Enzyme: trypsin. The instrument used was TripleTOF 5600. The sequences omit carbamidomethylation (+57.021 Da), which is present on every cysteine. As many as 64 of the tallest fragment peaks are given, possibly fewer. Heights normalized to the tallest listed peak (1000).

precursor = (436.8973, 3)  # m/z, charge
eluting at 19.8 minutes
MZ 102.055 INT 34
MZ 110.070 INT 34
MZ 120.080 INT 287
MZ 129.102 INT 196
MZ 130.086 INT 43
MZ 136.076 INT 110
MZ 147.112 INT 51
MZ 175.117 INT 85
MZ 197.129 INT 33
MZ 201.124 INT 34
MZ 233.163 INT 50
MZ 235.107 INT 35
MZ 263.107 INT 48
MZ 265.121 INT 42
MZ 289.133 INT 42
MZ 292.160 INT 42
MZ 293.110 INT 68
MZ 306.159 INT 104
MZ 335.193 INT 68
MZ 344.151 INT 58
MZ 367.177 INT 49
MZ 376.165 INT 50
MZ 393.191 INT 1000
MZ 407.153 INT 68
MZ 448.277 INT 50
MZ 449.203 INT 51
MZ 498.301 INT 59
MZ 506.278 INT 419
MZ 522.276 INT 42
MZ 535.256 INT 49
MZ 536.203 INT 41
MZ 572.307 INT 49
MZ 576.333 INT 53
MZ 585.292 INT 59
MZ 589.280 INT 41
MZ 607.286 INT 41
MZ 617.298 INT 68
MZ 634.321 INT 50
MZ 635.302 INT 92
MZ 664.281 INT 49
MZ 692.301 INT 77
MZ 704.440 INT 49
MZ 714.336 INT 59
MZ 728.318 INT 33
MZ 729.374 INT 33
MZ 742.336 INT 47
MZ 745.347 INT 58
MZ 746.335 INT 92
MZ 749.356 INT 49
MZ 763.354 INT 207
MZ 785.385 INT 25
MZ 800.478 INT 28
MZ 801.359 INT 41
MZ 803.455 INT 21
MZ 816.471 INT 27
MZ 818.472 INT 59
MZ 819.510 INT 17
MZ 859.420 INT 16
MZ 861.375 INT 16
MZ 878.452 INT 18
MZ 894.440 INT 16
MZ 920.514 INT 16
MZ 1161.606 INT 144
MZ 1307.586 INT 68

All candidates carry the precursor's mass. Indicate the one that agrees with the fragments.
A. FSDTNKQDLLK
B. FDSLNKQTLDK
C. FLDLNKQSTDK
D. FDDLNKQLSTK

The answer is FDDLNKQLSTK, option D. Counting the matched b and y ions gives 3 for A, 3 for B, 2 for C and 9 for D.

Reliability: almost certain, 99%
Annotation: 120.08 [F immonium], 129.10 [y1-H2O], 130.09 [y1-NH3], 147.11 [y1], 235.11 [a2], 263.11 [b2], 335.19 [y3], 367.18 [b6++], 448.28 [y4], 572.31 [y10-H2O++], 576.33 [y5], 704.44 [y6], 818.47 [y7], 1161.61 [y10]